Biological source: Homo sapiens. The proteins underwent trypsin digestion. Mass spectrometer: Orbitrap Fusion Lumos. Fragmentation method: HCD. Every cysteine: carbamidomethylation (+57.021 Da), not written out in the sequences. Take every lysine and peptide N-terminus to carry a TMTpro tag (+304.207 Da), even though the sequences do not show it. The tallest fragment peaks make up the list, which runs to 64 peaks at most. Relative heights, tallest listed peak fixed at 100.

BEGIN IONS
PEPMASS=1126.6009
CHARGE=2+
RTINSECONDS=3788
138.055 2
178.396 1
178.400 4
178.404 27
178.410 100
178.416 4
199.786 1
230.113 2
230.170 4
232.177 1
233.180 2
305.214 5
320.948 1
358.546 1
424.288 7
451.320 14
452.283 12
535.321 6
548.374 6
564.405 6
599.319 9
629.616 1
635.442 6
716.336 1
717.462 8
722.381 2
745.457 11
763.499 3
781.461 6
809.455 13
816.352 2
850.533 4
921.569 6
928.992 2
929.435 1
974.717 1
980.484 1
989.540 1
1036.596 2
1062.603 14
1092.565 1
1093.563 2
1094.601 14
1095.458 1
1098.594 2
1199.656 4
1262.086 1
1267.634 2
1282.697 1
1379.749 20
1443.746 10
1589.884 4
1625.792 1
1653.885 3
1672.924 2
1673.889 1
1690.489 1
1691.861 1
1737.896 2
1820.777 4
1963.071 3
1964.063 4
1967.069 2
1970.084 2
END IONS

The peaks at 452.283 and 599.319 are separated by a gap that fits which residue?
The residue matching the gap of 147.036 is methionine (M) with oxidation, residue mass 147.035.

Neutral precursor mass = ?
Applying (m/z − 1.00728) × 2 yields 2251.187 Da.

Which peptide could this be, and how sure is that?
FM[Oxidation]PIPM[Oxidation]YDASQALK - 0.99

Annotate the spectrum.
m/z 451.32: y1+
m/z 564.41: y2+
m/z 635.44: y3+
m/z 763.50: y4+
m/z 850.53: y5+
m/z 921.57: y6+
m/z 1036.60: y7+
m/z 1199.66: y8+
m/z 1443.75: y10+
m/z 722.38: y10++
m/z 1653.89: y12+
m/z 452.28: b1+
m/z 599.32: b2+
m/z 809.46: b4+
m/z 1282.70: y9-CH4SO+
m/z 1379.75: y10-CH4SO+
m/z 1589.88: y12-CH4SO+
m/z 535.32: b2-CH4SO+
m/z 745.46: b4-CH4SO+
m/z 989.54: b6-CH4SO+
m/z 1267.63: b8-CH4SO+
m/z 1737.90: b13-CH4SO+
m/z 424.29: a1+
m/z 781.46: a4+
m/z 1094.60: p-CH4SO++
m/z 305.21: cleaved tag

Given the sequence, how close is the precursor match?
Calculated m/z: 1126.6012; error: -0.2 ppm.

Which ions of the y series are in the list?
y1, y2, y3, y4, y5, y6, y7, y8, y10 and y12.

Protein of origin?
F-actin-uncapping protein LRRC16A (CARMIL1, Q5VZK9), residues 631 to 644.

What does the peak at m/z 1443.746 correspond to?
m/z 1443.746 = y10+; the last 10 residues (PMYDASQALK), charge 1+.